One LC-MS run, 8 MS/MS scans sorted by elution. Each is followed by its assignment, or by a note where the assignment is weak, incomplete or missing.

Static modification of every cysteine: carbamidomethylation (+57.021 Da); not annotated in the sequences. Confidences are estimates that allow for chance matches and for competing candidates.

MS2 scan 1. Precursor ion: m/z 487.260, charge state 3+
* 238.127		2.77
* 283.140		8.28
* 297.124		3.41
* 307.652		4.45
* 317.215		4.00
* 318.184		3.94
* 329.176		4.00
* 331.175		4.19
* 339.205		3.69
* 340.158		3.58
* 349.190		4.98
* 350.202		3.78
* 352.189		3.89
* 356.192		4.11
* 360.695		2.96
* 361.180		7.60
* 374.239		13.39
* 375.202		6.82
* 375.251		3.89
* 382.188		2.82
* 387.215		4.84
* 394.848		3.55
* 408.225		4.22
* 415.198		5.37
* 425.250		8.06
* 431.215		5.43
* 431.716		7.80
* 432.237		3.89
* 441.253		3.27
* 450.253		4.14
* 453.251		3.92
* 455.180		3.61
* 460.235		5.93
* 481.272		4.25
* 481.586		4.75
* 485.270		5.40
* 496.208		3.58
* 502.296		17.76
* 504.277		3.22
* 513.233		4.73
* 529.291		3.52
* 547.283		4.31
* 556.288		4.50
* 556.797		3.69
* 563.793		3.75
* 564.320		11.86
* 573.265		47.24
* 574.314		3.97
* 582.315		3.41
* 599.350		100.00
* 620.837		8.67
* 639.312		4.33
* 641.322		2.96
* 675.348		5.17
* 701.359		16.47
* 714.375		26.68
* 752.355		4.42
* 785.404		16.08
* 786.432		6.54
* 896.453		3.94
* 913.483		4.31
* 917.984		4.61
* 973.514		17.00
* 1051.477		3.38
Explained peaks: 317.215 [y3 +GIK]; 374.239 [y4 +G]; 502.296 [y5 +Q]; 599.350 [y6 +P]; 714.375 [y7 +D]; 785.404 [y8 +A]; 913.483 [y9 +Q]; 547.283 [y11(2+) +PT(-h2o)]; 675.348 [b6]; 431.215 [b8(2+) +AD]; 485.270 [y5-17]; 582.315 [y6-17]; 896.453 [y9-17]; 529.291 [b5-18]; 329.176 [b6-18(2+)]; 481.586 [p-17(3+)]; 283.140 [internal T(-h2o)QA]; 340.158 [internal PQGG]; 356.192 [internal QGGI]
Possible peptides: {"HTKPT(-h2o)QADPQGGIK": "45%", "HT(-h2o)KPTQADPQGGIK": "40%"}
Positional isomers that this scan does not fully resolve.
Protein: Large ribosomal subunit protein uL24 (rplX, B8H4E5)

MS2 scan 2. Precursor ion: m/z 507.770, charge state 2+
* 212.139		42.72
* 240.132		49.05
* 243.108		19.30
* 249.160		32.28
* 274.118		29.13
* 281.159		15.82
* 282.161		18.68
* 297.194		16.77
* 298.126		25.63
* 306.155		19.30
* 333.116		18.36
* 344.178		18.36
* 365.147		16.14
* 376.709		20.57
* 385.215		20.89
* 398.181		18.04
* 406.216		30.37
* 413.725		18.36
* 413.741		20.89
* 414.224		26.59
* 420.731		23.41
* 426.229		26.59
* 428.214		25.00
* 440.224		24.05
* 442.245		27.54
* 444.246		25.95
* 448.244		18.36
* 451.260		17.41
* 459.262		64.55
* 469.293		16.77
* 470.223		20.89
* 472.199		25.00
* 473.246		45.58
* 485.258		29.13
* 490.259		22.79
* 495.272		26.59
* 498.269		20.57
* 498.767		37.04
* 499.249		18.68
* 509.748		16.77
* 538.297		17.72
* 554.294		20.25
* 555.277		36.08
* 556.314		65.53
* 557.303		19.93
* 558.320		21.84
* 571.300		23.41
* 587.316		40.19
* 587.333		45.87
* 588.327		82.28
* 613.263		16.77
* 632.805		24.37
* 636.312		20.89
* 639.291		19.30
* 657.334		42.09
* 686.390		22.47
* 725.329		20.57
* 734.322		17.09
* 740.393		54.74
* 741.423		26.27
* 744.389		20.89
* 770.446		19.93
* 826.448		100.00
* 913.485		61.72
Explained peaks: 459.262 [y4]; 587.333 [y5 +Q]; 686.390 [y6 +V]; 385.215 [y7(2+) +T(-h2o)]; 826.448 [y8 +G]; 413.725 [y8(2+)]; 913.485 [y9 +S]; 428.214 [b5]; 442.245 [y4-17]; 376.709 [y7-17(2+)]; 448.244 [y9-18(2+)]; 498.767 [p-18(2+)]; 499.249 [p-17(2+)]; 240.132 [internal GT(-h2o)V]
Possible peptides: {"TSGT(-h2o)VQNAVR": "85%"}
Calculated monoisotopic mass: 1013.5254 Da; Protein: TonB dependent receptor (CCNA_02743, A0A0H3C9W4)

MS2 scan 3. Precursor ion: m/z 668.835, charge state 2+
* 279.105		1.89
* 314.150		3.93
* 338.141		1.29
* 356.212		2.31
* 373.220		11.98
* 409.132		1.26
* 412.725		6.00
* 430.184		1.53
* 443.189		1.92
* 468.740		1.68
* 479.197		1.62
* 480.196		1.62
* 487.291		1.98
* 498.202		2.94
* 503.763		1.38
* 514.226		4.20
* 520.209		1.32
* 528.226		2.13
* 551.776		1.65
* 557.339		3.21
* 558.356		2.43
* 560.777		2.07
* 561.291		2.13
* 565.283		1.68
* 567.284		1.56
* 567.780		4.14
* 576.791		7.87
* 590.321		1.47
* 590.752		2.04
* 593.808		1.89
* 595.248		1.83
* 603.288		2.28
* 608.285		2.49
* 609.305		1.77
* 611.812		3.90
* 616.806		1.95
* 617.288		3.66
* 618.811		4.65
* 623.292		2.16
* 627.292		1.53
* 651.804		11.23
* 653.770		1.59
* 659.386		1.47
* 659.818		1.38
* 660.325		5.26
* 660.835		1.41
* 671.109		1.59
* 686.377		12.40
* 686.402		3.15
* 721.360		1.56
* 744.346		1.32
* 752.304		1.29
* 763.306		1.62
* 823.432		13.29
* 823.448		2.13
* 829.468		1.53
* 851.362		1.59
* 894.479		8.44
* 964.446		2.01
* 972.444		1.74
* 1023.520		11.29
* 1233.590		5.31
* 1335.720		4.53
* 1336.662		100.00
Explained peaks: 373.220 [y3 +RPT]; 557.339 [y5 +AI]; 686.377 [y6 +E]; 823.448 [y7 +H]; 894.479 [y8 +A]; 1023.520 [y9 +E]; 611.812 [y11(2+) +AQ]; 314.150 [b3 +NAQ]; 443.189 [b4 +E]; 514.226 [b5 +A]; 851.362 [b8 +HEA]; 964.446 [b9 +I]; 560.777 [b10(2+) +R]; 609.305 [b11(2+) +P]; 567.284 [y10-18(2+)]; 567.780 [y10-17(2+)]; 763.306 [b7-17]; 551.776 [b10-18(2+)]; 660.325 [p-17(2+)]; 1336.662 [p]
Possible peptides: {"NAQEAHEAIRPT": "99%"}
Calculated monoisotopic mass: 1335.6531 Da; Protein: DNA topoisomerase 1 (topA, A0A0H3CA12); Cleavage: one end was not made by the enzyme

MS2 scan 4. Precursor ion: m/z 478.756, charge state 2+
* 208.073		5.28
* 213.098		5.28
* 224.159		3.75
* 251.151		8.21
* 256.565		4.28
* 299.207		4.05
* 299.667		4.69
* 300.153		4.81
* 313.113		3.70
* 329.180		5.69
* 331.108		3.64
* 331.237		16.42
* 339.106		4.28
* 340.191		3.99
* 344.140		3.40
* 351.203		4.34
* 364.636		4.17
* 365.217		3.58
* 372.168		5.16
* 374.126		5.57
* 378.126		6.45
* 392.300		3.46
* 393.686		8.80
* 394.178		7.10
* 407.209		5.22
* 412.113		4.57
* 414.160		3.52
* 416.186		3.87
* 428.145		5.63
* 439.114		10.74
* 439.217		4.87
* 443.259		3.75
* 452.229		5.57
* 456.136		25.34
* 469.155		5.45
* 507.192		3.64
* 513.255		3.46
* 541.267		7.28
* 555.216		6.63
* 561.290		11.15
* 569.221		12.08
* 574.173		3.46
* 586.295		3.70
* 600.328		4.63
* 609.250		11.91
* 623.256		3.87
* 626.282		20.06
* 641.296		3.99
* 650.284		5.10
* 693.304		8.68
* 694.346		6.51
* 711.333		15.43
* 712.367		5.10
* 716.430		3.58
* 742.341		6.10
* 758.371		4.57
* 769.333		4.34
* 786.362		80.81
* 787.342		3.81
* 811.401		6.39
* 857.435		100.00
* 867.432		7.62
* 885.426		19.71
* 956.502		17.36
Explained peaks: 331.237 [y3 +LAK]; 561.290 [y5 +DD]; 758.371 [y7 +T(-h2o)N]; 857.435 [y8 +V]; 626.282 [b6]; 609.250 [b6-17]; 313.113 [internal T(-h2o)ND]; 428.145 [internal T(-h2o)NDD]
Possible peptides: {"VVT(-h2o)NDDLAK": "85%"}
Calculated monoisotopic mass: 955.4975 Da; Protein: Beta-ketoacyl-[acyl-carrier-protein] synthase III (fabH, Q9A8I4)

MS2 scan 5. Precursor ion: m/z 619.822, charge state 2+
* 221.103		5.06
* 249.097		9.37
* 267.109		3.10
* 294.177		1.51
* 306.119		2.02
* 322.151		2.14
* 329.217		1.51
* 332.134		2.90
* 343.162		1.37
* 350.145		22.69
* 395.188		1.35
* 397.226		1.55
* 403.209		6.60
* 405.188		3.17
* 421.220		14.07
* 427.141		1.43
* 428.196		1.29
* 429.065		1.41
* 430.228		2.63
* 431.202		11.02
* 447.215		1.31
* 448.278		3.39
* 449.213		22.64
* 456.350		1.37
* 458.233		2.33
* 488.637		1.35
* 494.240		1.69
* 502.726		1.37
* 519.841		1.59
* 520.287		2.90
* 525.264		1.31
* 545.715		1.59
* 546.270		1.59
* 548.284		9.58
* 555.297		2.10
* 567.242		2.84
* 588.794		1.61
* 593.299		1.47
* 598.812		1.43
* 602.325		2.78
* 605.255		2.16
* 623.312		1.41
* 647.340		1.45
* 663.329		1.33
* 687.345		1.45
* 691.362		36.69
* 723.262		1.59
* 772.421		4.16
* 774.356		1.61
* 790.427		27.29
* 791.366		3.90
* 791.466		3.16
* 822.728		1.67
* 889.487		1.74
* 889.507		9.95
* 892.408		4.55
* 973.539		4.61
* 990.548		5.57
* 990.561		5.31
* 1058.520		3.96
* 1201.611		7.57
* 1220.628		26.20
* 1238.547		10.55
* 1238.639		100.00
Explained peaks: 448.278 [y4]; 691.362 [y7 +AGD]; 790.427 [y8 +V]; 889.507 [y9 +V]; 990.548 [y10 +T]; 249.097 [b2 +(pyro)-EH]; 350.145 [b3 +T]; 449.213 [b4 +V]; 548.284 [b5 +V]; 791.366 [b8 +AGD]; 892.408 [b9 +T]; 329.217 [y3-18]; 546.270 [y5-17]; 602.325 [y6-18]; 772.421 [y8-18]; 555.297 [y11-18(2+)]; 332.134 [b3-18]; 431.202 [b4-18]; 494.240 [b10-18(2+)]; 221.103 [a2]; 322.151 [a3]; 421.220 [a4]; 520.287 [a5]; 1238.639 [p]; 343.162 [internal VAGD]
Possible peptides: {"(pyro)-EHTVVAGDTLSK": "65%"}

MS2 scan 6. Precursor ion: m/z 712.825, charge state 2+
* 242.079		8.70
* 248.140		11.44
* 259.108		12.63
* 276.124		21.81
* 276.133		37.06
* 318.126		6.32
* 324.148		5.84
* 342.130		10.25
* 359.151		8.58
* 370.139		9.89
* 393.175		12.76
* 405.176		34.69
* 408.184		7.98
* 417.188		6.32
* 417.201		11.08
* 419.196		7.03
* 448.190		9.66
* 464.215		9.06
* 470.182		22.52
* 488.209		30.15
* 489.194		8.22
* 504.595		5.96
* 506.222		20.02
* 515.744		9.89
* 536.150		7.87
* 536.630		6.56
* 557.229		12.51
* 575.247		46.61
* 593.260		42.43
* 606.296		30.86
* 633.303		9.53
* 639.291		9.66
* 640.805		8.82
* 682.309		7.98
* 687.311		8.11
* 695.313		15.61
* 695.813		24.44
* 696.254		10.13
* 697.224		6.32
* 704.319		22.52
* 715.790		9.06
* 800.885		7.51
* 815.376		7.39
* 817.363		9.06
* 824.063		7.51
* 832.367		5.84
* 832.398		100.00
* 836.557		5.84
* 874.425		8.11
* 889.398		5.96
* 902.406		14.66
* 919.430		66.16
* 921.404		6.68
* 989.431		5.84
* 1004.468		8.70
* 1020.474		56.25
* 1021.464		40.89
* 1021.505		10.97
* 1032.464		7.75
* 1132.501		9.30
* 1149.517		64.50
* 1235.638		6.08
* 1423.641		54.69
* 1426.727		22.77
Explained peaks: 393.175 [y3 +PYN]; 606.296 [y5 +GR]; 832.398 [y7 +PE]; 919.430 [y8 +S]; 1020.474 [y9 +T]; 1149.517 [y10 +E]; 639.291 [y11(2+) +Q]; 276.133 [b2 +FQ]; 405.176 [b3 +E]; 506.222 [b4 +T]; 593.260 [b5 +S]; 1032.464 [b9]; 815.376 [y7-17]; 408.184 [y7-17(2+)]; 902.406 [y8-17]; 1132.501 [y10-17]; 259.108 [b2-17]; 488.209 [b4-18]; 489.194 [b4-17]; 575.247 [b5-18]; 248.140 [a2]; 704.319 [p-17(2+)]
Possible peptides: {"FQETSPEGRPYN": "99%"}
Calculated monoisotopic mass: 1423.6368 Da; Protein: Signal peptidase I (CCNA_01629, A0A0H3C8K1); Cleavage: one end was not made by the enzyme

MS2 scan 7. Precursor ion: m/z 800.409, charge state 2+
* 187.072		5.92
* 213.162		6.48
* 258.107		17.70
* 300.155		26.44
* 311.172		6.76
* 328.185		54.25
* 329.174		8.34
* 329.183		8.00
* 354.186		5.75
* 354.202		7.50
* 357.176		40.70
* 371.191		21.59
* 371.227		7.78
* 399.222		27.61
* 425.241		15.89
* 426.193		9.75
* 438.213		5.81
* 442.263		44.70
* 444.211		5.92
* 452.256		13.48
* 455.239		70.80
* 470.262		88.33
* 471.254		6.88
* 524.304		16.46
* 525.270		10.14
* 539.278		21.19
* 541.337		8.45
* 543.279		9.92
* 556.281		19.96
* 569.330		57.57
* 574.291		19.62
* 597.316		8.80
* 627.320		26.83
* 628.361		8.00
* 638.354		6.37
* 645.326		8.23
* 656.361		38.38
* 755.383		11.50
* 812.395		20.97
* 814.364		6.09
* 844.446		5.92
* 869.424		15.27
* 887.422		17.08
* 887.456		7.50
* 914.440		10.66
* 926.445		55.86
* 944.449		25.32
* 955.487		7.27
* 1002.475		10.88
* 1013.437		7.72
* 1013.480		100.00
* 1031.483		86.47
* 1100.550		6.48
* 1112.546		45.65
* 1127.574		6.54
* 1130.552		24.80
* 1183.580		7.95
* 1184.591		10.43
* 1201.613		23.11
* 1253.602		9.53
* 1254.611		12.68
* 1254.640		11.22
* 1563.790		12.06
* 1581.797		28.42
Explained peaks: 574.291 [y5]; 645.326 [y6 +A]; 887.422 [y9 +GGQ]; 444.211 [y9(2+)]; 944.449 [y10 +G]; 1031.483 [y11 +S]; 1130.552 [y12 +V]; 1201.613 [y13 +A]; 213.162 [b2 +VI]; 328.185 [b3 +D]; 399.222 [b4 +A]; 470.262 [b5 +A]; 569.330 [b6 +V]; 656.361 [b7 +S]; 955.487 [b11]; 1127.574 [b13 +AT]; 455.239 [y4-18]; 556.281 [y5-18]; 627.320 [y6-18]; 755.383 [y7-18]; 812.395 [y8-18]; 869.424 [y9-18]; 926.445 [y10-18]; 1013.480 [y11-18]; 1112.546 [y12-18]; 1183.580 [y13-18]; 1254.611 [y14-18]; 452.256 [b5-18]; 638.354 [b7-18]; 371.227 [a4]; 442.263 [a5]; 628.361 [a7]; 187.072 [internal DA]; 258.107 [internal DAA]; 300.155 [internal IDA]; 329.183 [internal AAVS]; 357.176 [internal DAAV]; 371.191 [internal IDAA]; 1184.591 [y13-18+i]
Possible peptides: {"VIDAAVSGGGQATST(-h2o)QR": "35%", "VIDAAVSGGGQAT(-h2o)STQR": "30%", "VIDAAVSGGGQATS(-h2o)TQR": "25%"}
Positional isomers that this scan does not fully resolve.
Protein: 17 kDa surface antigen (CCNA_00359, A0A0H3C5P3)

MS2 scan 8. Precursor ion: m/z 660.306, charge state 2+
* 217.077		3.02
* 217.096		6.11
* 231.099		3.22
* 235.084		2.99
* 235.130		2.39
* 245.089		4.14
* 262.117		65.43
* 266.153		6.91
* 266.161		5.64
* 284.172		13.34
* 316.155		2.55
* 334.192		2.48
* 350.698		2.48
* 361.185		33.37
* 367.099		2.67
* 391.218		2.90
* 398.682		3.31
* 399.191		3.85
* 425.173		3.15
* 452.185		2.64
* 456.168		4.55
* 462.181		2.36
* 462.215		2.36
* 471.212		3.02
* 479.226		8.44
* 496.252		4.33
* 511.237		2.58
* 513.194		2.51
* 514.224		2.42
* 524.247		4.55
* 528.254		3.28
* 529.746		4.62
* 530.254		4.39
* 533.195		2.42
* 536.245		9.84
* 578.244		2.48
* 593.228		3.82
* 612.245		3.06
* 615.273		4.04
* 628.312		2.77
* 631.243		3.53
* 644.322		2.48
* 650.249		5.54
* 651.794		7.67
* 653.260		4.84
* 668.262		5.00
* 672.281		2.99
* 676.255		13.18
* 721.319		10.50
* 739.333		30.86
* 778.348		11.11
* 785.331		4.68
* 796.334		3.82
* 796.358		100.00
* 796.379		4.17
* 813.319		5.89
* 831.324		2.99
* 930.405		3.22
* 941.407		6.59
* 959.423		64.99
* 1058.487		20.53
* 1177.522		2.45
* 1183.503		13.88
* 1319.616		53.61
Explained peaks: 284.172 [y2 +HK]; 739.333 [y6]; 796.358 [y7 +G]; 398.682 [y7(2+)]; 959.423 [y8 +Y]; 1058.487 [y9 +V]; 529.746 [y9(2+)]; 262.117 [b2 +FN]; 361.185 [b3 +V]; 524.247 [b4 +Y]; 266.161 [y2-18]; 721.319 [y6-18]; 778.348 [y7-18]; 941.407 [y8-18]; 471.212 [y8-18(2+)]; 245.089 [b2-17]; 578.244 [b10-18(2+)]; 496.252 [a4]; 651.794 [p-17(2+)]; 456.168 [internal PNED]; 593.228 [internal PNEDH]
Possible peptides: {"FNVYGPNEDHK": "99%"}
Calculated monoisotopic mass: 1318.5942 Da; Protein: ADP-L-glycero-D-manno-heptose-6-epimerase (hldD, A0A0H3C831); Cleavage: one end was not made by the enzyme

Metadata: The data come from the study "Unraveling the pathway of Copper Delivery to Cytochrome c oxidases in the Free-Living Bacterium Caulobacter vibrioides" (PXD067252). The origin of the sample is Caulobacter vibrioides NA1000. Cleavage enzyme: trypsin. For these measurements the instrument was timsTOF Pro.